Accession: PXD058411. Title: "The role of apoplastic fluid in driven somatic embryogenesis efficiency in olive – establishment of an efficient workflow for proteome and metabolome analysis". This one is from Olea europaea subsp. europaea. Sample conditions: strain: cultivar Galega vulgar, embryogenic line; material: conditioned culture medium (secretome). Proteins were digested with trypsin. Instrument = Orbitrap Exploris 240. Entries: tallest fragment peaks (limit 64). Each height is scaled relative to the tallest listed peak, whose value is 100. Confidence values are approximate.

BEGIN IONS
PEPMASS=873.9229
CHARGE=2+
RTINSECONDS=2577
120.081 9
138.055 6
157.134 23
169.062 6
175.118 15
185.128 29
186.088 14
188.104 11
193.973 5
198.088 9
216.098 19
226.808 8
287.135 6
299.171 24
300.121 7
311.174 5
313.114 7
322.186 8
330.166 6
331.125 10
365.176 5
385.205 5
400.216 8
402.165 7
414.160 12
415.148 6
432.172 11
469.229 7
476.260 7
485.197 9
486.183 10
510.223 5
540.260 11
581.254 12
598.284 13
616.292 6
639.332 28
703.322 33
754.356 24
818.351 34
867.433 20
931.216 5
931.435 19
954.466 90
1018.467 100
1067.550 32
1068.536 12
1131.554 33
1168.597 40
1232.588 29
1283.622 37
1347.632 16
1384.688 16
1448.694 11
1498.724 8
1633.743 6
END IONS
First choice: IANTDTISLDYAM[Oxidation]FR, secure, 99%
Mods: oxidation on M13 | Calculated mass: 1745.8294 Da | Precursor error: +1.0 ppm | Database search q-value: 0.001 | Precursor neutral mass: 1745.831 Da | Residues whose order the peaks leave open: none
Ions assigned: y1 175.12, y2 322.19, y3 469.23, y4 540.26, y5 703.32, y6 818.35, y7 931.44, y8 1018.47, y9 1131.55, y10 1232.59, y11 1347.63, y12 1448.69, y14 1633.74, b2 185.13, b3 299.17, b4 400.22, b6 616.29, y4-CH4SO 476.26, y6-CH4SO 754.36, y7-CH4SO 867.43, y8-CH4SO 954.47, y9-CH4SO 1067.55, y10-CH4SO 1168.60, y11-CH4SO 1283.62, y13-CH4SO 1498.72, b6-H2O 598.28, a2 157.13, internal AN 186.09, internal NT-CO 188.10, internal NT-H2O 198.09, internal NT 216.10, internal ANT 287.14, internal NTD-H2O 313.11, internal DTI 330.17, internal NTD 331.13, internal NTDT 432.17, imm F 120.08